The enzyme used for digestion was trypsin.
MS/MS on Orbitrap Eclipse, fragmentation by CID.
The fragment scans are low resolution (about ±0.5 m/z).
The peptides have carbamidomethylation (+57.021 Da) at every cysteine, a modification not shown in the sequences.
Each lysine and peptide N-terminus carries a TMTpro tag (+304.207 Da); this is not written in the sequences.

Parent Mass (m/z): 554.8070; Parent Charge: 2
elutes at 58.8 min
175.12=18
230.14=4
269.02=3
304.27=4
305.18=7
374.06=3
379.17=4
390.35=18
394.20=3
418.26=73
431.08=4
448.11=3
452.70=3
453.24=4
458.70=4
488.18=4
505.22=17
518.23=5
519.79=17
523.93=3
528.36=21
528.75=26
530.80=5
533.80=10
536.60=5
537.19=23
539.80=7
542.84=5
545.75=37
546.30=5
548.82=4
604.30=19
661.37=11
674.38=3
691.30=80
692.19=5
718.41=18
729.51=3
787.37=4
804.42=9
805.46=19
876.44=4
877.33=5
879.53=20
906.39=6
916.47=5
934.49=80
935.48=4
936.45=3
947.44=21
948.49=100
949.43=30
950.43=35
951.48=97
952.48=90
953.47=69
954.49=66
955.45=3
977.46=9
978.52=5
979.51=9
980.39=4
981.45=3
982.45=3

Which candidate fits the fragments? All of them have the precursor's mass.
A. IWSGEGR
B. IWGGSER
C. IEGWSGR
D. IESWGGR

(B)
The b and y ion matches total 7 for A, 11 for B, 7 for C and 5 for D.

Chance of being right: 0.99
Peak identities: y1+ (175.12), y2+ (304.27), y3-NH3+ (374.06), a1+ (390.35), b1+ (418.26), y4-NH3+ (431.08), y4+ (448.11), y5-NH3+ (488.18), y5+ (505.22), precursor-H2O++ (545.75), b2+ (604.30), b3+ (661.37), y6-NH3+ (674.38), y6+ (691.30), y6+ M+1 (692.19), b4+ (718.41), b5-H2O+ (787.37), b5+ (805.46), b6-H2O+ (916.47), b6+ (934.49), b6+ M+1 (935.48)